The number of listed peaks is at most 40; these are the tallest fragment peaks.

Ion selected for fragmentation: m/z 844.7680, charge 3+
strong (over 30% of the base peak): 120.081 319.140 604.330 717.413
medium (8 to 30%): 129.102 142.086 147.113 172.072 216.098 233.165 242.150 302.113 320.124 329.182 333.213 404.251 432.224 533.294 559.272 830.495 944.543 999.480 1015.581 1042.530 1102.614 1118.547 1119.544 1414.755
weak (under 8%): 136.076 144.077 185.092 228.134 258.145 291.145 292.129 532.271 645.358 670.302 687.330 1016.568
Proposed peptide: NGFIQSLKDDPSQSANLLAEAK(+58.01)K
Confidence: leaning, 75%
Neutral mass: 2531.282 Da
Ion assignments: y(1) +K 147.113 | y(2) +K(+58.01) 333.213 | y(3) +A 404.251 | y(4) +E 533.294 | y(5) +A 604.330 | y(6) +L 717.413 | y(7) +L 830.495 | y(8) +N 944.543 | y(9) +A 1015.581 | y(10) +S 1102.614 | y(13) +PSQ 1414.755 | b(2) +NG 172.072 | b(3) +F 319.140 | b(4) +I 432.224 | b(10) 1118.547 | y(1)-H2O 129.102 | y(4)-H2O(2+) 258.145 | y(19)-NH3(2+) 1042.530 | b(3)-NH3 302.113 | a(2) 144.077 | a(3) 291.145 | int PS 185.092 | int QS 216.098 | int NL 228.134 | int IQ 242.150 | int IQS 329.182 | imm F 120.081 | b(10) 13C 1119.544

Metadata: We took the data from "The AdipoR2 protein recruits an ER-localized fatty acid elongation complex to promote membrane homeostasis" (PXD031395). Species in the dataset: Caenorhabditis elegans and Homo sapiens. Recorded for this sample: strain: HEK293; material: cells; extract: anti-HA immunoprecipitate; method: Q Exactive HF, HCD. Enzyme: trypsin. Which fragmentation method? HCD.